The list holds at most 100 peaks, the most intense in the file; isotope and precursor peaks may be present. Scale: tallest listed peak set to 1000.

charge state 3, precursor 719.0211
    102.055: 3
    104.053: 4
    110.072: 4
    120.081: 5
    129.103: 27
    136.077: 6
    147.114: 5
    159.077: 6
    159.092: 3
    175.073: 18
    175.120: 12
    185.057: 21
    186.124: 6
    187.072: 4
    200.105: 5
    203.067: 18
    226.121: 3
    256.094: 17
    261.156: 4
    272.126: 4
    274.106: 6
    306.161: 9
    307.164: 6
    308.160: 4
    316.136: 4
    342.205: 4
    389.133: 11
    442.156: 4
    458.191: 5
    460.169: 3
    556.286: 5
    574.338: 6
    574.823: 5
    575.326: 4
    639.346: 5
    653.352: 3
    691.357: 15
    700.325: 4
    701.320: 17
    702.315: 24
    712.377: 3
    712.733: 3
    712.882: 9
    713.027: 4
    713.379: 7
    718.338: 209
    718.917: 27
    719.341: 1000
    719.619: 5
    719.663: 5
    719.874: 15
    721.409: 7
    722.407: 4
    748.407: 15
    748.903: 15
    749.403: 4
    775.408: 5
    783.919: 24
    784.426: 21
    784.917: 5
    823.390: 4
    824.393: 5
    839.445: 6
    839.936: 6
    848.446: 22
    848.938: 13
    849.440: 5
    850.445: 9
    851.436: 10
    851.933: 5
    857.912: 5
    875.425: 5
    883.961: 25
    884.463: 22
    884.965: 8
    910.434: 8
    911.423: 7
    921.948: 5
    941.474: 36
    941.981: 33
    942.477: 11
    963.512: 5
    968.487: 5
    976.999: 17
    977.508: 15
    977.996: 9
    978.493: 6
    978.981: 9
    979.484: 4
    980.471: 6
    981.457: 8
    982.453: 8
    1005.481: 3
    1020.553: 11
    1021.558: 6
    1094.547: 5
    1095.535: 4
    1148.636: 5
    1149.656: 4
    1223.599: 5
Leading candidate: DSADAEAAFEKGIEFGKQNK
P(correct): 99%
Other possibilities: n/a
Mods: none
Error: +8.6 ppm
Intensity explained: 26%
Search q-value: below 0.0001
Protein: Peptidoglycan-binding protein (C3Y92_06160, A0A4P6HJ27)
Protein positions: 309-328
Residues the ladder does not order: D1-S2, G16-Q18
Peaks accounted for: 102.055 -> imm(E); 120.081 -> imm(F); 129.103 -> y1-H2O; 147.114 -> y1; 159.077 -> internal SA; 175.073 -> a2; 185.057 -> b2-H2O; 186.124 -> internal KG; 187.072 -> internal AD; 203.067 -> b2; 256.094 -> b3-H2O; 261.156 -> y2; 272.126 -> internal AEA; 274.106 -> b3; 389.133 -> b4; 442.156 -> b5-H2O; 460.169 -> b5; 574.338 -> y5; 574.823 -> y10^2; 575.326 -> y10^2 isotope; 639.346 -> y11^2; 712.882 -> y12^2; 713.027 -> precursor-H2O^3; 713.379 -> y12^2 isotope; 721.409 -> y6; 722.407 -> y6 isotope; 748.407 -> y13^2; 748.903 -> y13^2 isotope; 749.403 -> y13^2 2nd isotope; 775.408 -> y14-NH3^2; 783.919 -> y14^2; 784.426 -> y14^2 isotope; 839.445 -> y15-H2O^2; 839.936 -> y15-NH3^2; 848.446 -> y15^2; 850.445 -> y7; 883.961 -> y16^2; 884.463 -> y16^2 isotope; 884.965 -> y16^2 2nd isotope; 941.474 -> y17^2; 941.981 -> y17^2 isotope; 942.477 -> y17^2 2nd isotope; 963.512 -> y8; 968.487 -> y18-NH3^2; 976.999 -> y18^2; 977.508 -> y18^2 isotope; 1020.553 -> y9; 1021.558 -> y9 isotope; 1148.636 -> y10

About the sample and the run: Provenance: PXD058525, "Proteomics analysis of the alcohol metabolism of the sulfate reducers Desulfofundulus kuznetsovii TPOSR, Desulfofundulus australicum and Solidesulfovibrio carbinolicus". Conditions of this sample: material: cells; genotype: wild type; treatment: electron donor: ethanol; dose: 20 mM; medium: sulfate basal medium with cobalt and vitamin B12; time: mid-exponential phase. Proteolytic enzyme: trypsin. The instrument was Orbitrap Exploris 480, and the fragmentation method was HCD.